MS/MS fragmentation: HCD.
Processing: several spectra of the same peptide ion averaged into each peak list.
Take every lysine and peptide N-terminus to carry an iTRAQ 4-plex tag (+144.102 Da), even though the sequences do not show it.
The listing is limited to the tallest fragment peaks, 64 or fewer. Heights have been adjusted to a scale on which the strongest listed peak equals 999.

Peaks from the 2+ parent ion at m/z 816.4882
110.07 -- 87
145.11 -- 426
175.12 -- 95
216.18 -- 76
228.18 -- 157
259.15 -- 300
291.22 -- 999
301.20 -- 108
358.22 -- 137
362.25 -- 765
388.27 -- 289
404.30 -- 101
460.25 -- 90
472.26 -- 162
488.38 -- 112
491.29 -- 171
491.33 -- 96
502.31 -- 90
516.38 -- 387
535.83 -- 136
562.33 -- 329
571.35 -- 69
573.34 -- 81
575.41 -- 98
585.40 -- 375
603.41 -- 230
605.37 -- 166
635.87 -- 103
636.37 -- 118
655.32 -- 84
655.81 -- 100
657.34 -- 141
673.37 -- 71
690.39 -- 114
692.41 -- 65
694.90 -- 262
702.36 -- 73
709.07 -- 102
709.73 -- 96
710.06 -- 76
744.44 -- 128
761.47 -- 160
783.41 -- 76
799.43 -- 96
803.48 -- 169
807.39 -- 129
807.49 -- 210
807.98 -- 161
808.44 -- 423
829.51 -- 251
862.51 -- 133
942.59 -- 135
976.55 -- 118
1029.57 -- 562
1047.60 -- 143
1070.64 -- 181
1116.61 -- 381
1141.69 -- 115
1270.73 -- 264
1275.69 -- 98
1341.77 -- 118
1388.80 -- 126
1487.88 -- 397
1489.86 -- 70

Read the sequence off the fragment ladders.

Neutral precursor mass: 1630.962 Da, from m/z 816.4882 at charge 2+.

Take water plus a proton (19.018) as the start and read the y series from the C-terminus:
y1 291.22: +272.20 = K(+144.10)
y2 362.25: +71.03 = A
y3 491.29: +129.04 = E
y4 562.33: +71.04 = A
y5 690.39: +128.06 = Q
y6 803.48: +113.09 = L/I
y8 1029.57: +226.09 = a mass that would fit E + P
y9 1116.61: +87.04 = S
y10 1388.80: +272.19 = K(+144.10)
From the last y ion up to MH+: 243.17 = V with the terminal +144.10

Start at 1.007 (a proton) and follow the b series from the N-terminus:
b2 516.38: +515.37 = a mass that would fit K(+144.10) + V, after taking off the terminal +144.10
b3 603.41: +87.03 = S
b5 829.51: +226.10 = a mass that would fit E + P
b6 942.59: +113.08 = L/I
b7 1070.64: +128.05 = Q
b8 1141.69: +71.05 = A
b9 1270.73: +129.04 = E
b10 1341.77: +71.04 = A
MH+ less water exceeds the last b ion by 272.19, corresponding to K(+144.10)

These steps get as far as VKS[226.10 Da]LQAEAK, leaving the gaps open. Each L may be isoleucine.

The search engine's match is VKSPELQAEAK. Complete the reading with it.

PE weighs 226.095, for the gap of 226.10.
The whole peptide comes to 1630.962 Da, against 1630.962 measured.

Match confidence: near certain
Fragment ions:
291.22: y1
362.25: y2
491.29: y3
562.33: y4
690.39: y5
803.48: y6
1029.57: y8
1116.61: y9
1388.80: y10
694.90: y10++
516.38: b2
603.41: b3
829.51: b5
942.59: b6
1070.64: b7
535.83: b7++
1141.69: b8
571.35: b8++
1270.73: b9
635.87: b9++
1341.77: b10
673.37: y5-NH3
585.40: b3-H2O
216.18: a1
488.38: a2
575.41: a3
807.98: precursor-NH3++
145.11: intact tag
636.37: b9++ iso1